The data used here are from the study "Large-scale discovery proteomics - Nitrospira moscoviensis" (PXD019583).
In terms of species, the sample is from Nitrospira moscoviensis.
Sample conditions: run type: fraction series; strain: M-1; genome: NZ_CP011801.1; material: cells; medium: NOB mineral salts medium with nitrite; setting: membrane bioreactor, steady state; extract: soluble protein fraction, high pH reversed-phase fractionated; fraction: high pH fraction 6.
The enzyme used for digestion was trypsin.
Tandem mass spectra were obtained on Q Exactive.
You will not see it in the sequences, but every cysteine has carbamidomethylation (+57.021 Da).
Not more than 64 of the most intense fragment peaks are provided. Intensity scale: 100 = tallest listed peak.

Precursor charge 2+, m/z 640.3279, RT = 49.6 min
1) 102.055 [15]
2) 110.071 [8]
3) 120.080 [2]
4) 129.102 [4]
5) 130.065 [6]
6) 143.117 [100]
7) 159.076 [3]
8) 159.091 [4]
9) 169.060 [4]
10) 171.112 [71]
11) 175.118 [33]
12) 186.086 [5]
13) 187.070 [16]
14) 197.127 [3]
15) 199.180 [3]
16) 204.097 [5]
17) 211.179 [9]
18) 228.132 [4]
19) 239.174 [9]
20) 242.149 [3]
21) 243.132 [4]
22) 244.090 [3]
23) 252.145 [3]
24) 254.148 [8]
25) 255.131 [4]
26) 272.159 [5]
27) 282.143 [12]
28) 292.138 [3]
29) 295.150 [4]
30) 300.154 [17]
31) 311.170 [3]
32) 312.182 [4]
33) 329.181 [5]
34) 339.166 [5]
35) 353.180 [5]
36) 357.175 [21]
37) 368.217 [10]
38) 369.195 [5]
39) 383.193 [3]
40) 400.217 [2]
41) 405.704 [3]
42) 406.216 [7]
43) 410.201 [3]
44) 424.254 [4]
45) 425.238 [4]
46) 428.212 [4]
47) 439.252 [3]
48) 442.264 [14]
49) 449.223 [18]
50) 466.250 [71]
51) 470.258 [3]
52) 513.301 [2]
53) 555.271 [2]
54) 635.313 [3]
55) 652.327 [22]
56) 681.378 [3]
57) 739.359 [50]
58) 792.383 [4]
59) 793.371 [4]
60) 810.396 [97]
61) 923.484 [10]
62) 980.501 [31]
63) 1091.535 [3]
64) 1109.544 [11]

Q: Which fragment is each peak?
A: y1+ 175.118; y3+ 369.195; y4+ 466.250; y5+ 652.327; y6+ 739.359; y7+ 810.396; y7++ 405.704; y8+ 923.484; y9+ 980.501; y10+ 1109.544; y10++ 555.271; b2+ 171.112; b3+ 300.154; b4+ 357.175; b5+ 470.258; y2-NH3+ 295.150; y4-NH3+ 449.223; y7-H2O+ 792.383; y7-NH3+ 793.371; y10-H2O+ 1091.535; b3-H2O+ 282.143; b4-H2O+ 339.166; a2+ 143.117; a3+ 272.159; a4+ 329.181; a5+ 442.264; AS internal 159.076; EG-H2O internal 169.060; EG internal 187.070; GIA internal 242.149; LE internal 243.132; PGH internal 292.138; imm E 102.055; imm H 110.071; imm W 159.091

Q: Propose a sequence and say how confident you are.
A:
1. GLEGIASWPGHR (confidence 0.99)

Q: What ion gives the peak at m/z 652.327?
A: The m/z 652.327 peak is y5+, meaning the last 5 residues (WPGHR), charge 1+.